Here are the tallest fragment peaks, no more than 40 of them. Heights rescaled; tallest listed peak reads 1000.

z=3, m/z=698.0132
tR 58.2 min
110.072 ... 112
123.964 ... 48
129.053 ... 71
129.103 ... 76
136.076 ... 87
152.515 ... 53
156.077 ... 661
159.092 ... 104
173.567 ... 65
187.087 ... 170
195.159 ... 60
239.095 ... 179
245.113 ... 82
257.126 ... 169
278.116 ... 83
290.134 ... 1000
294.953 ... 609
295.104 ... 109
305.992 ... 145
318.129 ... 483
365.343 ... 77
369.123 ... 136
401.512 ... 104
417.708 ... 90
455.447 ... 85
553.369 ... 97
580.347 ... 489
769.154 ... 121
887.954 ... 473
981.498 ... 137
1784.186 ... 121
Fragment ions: 110.072 (imm(H)); 136.076 (imm(Y)); 156.077 (y1); 159.092 (imm(W)); 257.126 (y2); 278.116 (internal YN); 290.134 (a2); 318.129 (b2); 580.347 (y5); 887.954 (y14 2+)
Call: MWYNFDHNYLKPLLTH
Probability correct: 90%
Next best: none
Mass error: +6.7 ppm | Explained intensity: 58% | Backbone bonds with an ion: 4 of 15 | Protein's organism: Homo sapiens | Precursor neutral mass: 2091.018 Da | Order taken from the database: M1-W2, Y3-K11, P12-L14

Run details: The sample comes from Homo sapiens. Spectra were acquired by HCD fragmentation.